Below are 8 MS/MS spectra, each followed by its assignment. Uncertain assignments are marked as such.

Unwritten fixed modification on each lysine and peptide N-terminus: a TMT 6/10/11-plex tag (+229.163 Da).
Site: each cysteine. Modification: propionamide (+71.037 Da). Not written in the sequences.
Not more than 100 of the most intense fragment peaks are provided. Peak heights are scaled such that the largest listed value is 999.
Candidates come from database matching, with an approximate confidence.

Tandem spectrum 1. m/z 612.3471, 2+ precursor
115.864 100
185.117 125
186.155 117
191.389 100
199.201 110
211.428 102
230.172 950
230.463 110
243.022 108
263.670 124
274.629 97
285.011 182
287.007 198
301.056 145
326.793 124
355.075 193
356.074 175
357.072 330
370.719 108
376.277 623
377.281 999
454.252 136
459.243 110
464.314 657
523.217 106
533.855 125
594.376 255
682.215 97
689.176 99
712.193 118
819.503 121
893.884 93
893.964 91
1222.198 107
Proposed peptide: no confident match

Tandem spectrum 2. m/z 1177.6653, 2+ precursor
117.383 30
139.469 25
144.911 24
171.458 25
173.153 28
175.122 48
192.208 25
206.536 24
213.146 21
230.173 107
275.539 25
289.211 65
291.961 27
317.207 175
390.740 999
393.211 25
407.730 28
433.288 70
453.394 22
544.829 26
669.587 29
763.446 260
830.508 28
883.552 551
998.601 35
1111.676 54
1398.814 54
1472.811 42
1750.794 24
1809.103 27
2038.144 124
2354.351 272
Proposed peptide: none found

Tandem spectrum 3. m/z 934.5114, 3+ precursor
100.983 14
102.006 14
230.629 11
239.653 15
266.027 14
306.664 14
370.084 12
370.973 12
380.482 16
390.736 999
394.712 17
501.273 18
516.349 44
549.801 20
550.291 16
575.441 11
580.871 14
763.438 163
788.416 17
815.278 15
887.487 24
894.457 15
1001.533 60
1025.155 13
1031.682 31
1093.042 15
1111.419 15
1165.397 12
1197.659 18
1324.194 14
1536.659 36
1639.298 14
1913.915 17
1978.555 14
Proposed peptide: none found

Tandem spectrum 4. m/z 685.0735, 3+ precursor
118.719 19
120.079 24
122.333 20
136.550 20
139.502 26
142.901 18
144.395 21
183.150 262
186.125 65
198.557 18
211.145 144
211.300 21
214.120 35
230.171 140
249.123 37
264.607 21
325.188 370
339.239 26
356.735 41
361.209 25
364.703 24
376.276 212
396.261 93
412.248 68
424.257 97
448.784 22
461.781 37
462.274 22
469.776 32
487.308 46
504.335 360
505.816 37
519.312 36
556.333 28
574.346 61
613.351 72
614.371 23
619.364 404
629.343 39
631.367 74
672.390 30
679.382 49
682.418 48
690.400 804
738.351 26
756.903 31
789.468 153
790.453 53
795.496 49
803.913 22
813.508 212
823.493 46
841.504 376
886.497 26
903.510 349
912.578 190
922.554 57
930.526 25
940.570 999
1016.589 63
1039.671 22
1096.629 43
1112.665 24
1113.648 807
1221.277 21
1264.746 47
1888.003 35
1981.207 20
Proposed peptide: no confident match

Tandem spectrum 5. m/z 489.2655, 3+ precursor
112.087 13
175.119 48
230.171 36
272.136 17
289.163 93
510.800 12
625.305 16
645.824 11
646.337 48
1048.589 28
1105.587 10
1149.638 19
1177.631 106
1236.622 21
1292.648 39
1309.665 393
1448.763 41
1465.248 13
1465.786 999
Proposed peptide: MESNKENR
Confidence: 0.80
Annotation: prec = 1465.79, b6 = 1177.63, y2 = 289.16, b7²⁺ = 646.34, y1 = 175.12, intact tag = 230.17, b5 = 1048.59, a6 = 1149.64, y2-NH3 = 272.14, Imm-R-NH3 = 112.09, y7 = 1105.59

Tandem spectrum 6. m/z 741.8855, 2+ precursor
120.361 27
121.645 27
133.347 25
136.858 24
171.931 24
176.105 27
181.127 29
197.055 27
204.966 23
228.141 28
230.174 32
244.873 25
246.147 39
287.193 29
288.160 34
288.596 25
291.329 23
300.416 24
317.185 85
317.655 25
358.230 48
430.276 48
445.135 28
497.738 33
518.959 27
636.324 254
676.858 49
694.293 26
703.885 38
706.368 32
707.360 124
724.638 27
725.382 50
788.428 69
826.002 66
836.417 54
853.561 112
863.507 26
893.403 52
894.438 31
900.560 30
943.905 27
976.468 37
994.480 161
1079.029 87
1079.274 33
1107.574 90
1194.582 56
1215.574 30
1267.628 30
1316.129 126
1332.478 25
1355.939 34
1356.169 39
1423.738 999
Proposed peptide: unidentified

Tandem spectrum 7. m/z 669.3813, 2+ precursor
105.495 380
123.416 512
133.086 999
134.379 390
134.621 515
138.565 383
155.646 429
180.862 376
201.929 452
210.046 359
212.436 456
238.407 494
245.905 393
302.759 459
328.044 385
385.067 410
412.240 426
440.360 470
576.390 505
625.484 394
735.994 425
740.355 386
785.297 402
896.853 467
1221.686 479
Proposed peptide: no peptide assigned

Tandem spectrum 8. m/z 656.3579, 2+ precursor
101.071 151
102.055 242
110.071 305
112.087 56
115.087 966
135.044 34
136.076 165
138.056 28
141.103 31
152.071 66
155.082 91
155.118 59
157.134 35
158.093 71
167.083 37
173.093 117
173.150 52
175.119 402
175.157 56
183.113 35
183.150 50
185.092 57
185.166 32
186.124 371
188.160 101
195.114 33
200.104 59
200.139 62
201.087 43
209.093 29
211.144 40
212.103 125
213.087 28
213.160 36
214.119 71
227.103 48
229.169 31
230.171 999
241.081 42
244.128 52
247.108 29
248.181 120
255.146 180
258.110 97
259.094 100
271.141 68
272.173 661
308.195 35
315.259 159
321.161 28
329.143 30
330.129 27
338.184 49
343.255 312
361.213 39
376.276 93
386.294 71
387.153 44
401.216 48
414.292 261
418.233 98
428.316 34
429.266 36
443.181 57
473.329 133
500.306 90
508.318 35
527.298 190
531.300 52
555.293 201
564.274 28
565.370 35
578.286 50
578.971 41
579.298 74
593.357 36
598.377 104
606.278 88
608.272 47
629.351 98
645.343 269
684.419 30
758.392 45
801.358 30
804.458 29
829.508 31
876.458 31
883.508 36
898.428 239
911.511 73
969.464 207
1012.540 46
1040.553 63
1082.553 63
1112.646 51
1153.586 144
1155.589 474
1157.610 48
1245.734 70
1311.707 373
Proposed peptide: LAPSPSEEPR
Confidence: 0.70
Annotation: intact tag = 230.17, y2 = 272.17, y1 = 175.12, prec = 1311.71, b1 = 343.26, b2 = 414.29, Imm-E = 102.06, y8 = 898.43, y9 = 969.46, y2-NH3 = 255.15, a1 = 315.26, b4 = 598.38, b7 = 911.51, a2 = 386.29, y1-NH3 = 158.09, b8 = 1040.55, internal PSEE = 443.18, Imm-R-NH3 = 112.09, y3 = 401.22, a7 = 883.51

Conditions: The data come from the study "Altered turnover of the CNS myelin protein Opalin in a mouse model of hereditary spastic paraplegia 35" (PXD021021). This sample is of Mus musculus origin. The study asks how loss of fatty acid 2-hydroxylase (FA2H), the cause of spastic paraplegia 35, changes the protein make-up of central nervous system myelin. Brain myelin from wild-type and FA2H knockout mice aged 6, 13 and 17 months was compared by TMT-labelled quantitative proteomics. The peptides come from proteins digested with trypsin. The data come from LTQ Orbitrap Velos. The peak lists were processed by MaxQuant, which moves fragments of known charge to their 1+ m/z.